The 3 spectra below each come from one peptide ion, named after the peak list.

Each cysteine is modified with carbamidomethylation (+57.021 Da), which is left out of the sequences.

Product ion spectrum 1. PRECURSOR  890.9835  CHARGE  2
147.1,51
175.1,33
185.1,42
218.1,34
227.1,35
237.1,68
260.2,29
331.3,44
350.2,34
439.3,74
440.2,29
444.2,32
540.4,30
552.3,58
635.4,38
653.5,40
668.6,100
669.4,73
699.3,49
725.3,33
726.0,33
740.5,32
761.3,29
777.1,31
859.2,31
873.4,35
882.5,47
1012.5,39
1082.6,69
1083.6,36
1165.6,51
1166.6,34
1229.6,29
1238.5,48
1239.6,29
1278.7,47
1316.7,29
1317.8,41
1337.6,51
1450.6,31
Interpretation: TTVHIM[+15.9949]PDTPEVLLAK, 99%
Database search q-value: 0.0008
Marked peaks:
y1+ 147.1
y2+ 218.1
y3+ 331.3
y4+ 444.2
y10+ 1082.6
y11+ 1229.6
y13++ 740.5
b4+ 439.3
b5+ 552.3
b6+ 699.3
b9+ 1012.5
b11+ 1238.5
b12+ 1337.6
b13+ 1450.6
b13++ 726.0
b2-H2O+ 185.1
a2+ 175.1
b4+ isotope 440.2
y10+ isotope 1083.6
b11+ isotope 1239.6

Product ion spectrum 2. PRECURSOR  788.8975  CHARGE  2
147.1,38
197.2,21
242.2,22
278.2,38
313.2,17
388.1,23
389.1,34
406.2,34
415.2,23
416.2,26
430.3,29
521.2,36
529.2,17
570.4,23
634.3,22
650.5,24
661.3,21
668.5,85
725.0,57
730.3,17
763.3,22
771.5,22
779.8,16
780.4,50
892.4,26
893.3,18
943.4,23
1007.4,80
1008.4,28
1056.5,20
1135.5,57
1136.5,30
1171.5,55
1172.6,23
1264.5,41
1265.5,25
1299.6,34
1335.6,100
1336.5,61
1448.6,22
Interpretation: KIAEKDEEIDQMK, 99%
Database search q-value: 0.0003
Marked peaks:
y1+ 147.1
y2+ 278.2
y3+ 406.2
y4+ 521.2
y5+ 634.3
y6+ 763.3
y7+ 892.4
y8+ 1007.4
y9+ 1135.5
y10+ 1264.5
y11+ 1335.6
y11++ 668.5
y12+ 1448.6
y12++ 725.0
b2+ 242.2
b3+ 313.2
b5+ 570.4
b8+ 943.4
b9+ 1056.5
b9++ 529.2
b10+ 1171.5
b11+ 1299.6
b11++ 650.5
y3-H2O+ 388.1
y3-NH3+ 389.1
precursor-H2O++ 779.8
y7+ isotope 893.3
y8+ isotope 1008.4
y9+ isotope 1136.5
b10+ isotope 1172.6
y10+ isotope 1265.5
y11+ isotope 1336.5

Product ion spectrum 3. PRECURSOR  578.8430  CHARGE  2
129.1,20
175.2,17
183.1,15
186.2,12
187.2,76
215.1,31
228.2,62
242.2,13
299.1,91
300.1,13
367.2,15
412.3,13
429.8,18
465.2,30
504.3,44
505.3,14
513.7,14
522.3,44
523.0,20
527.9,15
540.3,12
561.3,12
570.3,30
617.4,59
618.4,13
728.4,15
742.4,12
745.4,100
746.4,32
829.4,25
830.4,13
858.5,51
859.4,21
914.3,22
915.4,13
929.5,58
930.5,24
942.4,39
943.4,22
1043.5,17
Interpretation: INALQISNKR, 99%
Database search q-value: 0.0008
Marked peaks:
y1+ 175.2
y4+ 504.3
y5+ 617.4
y6+ 745.4
y7+ 858.5
y7++ 429.8
y8+ 929.5
y8++ 465.2
y9+ 1043.5
b2+ 228.2
b3+ 299.1
b4+ 412.3
b5+ 540.3
y6-NH3+ 728.4
y9++ or b5-H2O+ 522.3
y4+ isotope 505.3
y5+ isotope 618.4
y6+ isotope 746.4
y7+ isotope 859.4
y8+ isotope 930.5

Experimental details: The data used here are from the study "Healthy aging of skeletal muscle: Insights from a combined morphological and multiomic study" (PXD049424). Species sampled: Homo sapiens. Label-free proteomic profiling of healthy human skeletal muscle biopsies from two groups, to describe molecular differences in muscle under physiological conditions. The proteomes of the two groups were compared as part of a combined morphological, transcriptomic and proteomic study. Sample details: material: skeletal muscle biopsy; clinical group: healthy (no neuromuscular disorder); extract: whole tissue protein lysate, tryptic digest. The proteins had been digested by trypsin. The instrument was Orbitrap Fusion Lumos, and the fragmentation method was HCD. Fragment tolerance: 0.5 m/z.